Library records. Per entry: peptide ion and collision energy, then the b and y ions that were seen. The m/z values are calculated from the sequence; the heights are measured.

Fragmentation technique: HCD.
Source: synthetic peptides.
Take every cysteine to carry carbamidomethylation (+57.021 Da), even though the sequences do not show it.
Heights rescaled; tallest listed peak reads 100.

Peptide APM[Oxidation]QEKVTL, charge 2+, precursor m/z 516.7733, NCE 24
132.102/10.0 [y1]
169.097/9.0 [b2]
233.150/54.0 [y2]
316.133/2.0 [b3]
332.218/3.0 [y3]
400.702/6.0 [b7^2+]
432.728/23.0 [y7^2+]
444.191/2.0 [b4]
451.226/39.0 [b8^2+]
460.313/4.0 [y4]
481.255/100.0 [y8^2+]
573.234/8.0 [b5]
589.356/6.0 [y5]
701.329/9.0 [b6]
717.414/12.0 [y6]
800.397/50.0 [b7]
864.450/18.0 [y7]
901.445/11.0 [b8]
961.502/2.0 [y8]

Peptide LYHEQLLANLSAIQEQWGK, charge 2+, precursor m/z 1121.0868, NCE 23
775.373/50.0 [y6]
784.399/50.0 [b6]
897.483/100.0 [b7]
968.520/100.0 [b8]
983.013/100.0 [y17^2+]
1046.526/50.0 [y9]
1195.647/50.0 [b10]
1273.654/50.0 [y11]
1344.691/50.0 [y12]

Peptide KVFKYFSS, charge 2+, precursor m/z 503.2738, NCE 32
106.050/19.5 [y1]
193.082/48.8 [y2]
228.171/12.2 [b2]
340.150/7.3 [y3]
375.239/22.0 [b3]
407.237/4.9 [b6^2+]
439.226/39.0 [y7^2+]
450.753/2.4 [b7^2+]
631.309/24.4 [y5]
666.397/9.8 [b5]
778.377/100.0 [y6]
813.466/14.6 [b6]
877.445/43.9 [y7]
900.498/4.9 [b7]

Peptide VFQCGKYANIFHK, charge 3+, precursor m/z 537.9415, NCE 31
147.113/25.8 [y1]
247.144/19.4 [b2]
284.172/20.4 [y2]
375.203/4.3 [b3]
431.240/18.3 [y3]
510.785/4.3 [y8^2+]
539.296/14.0 [y9^2+]
544.324/5.4 [y4]
619.311/64.5 [y10^2+]
658.367/11.8 [y5]
683.340/49.5 [y11^2+]
729.404/15.1 [y6]
756.874/100.0 [y12^2+]
892.468/20.4 [y7]
954.450/3.2 [b8]
1077.584/7.5 [y9]
1237.615/6.5 [y10]

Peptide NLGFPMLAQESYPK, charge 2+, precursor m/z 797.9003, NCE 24
228.134/42.0 [b2]
244.166/8.0 [y2]
285.156/55.0 [b3]
407.229/3.0 [y3]
432.224/20.0 [b4]
494.261/2.0 [y4]
582.292/23.0 [y10^2+]
623.304/2.0 [y5]
655.826/6.0 [y11^2+]
684.337/2.0 [y12^2+]
751.362/4.0 [y6]
773.401/1.0 [b7]
822.399/10.0 [y7]
935.483/5.0 [y8]
1066.524/3.0 [y9]
1163.577/100.0 [y10]
1310.645/4.0 [y11]
1367.666/15.0 [y12]

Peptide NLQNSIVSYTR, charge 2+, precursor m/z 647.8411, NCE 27
175.119/7.0 [y1]
228.134/51.0 [b2]
276.167/15.0 [y2]
356.193/28.0 [b3]
439.230/15.0 [y3]
470.236/8.0 [b4]
526.262/68.0 [y4]
534.278/14.0 [y9^2+]
557.268/6.0 [b5]
590.820/4.0 [y10^2+]
625.330/80.0 [y5]
670.352/3.0 [b6]
738.414/31.0 [y6]
769.420/3.0 [b7]
825.446/40.0 [y7]
939.489/100.0 [y8]
1067.548/57.0 [y9]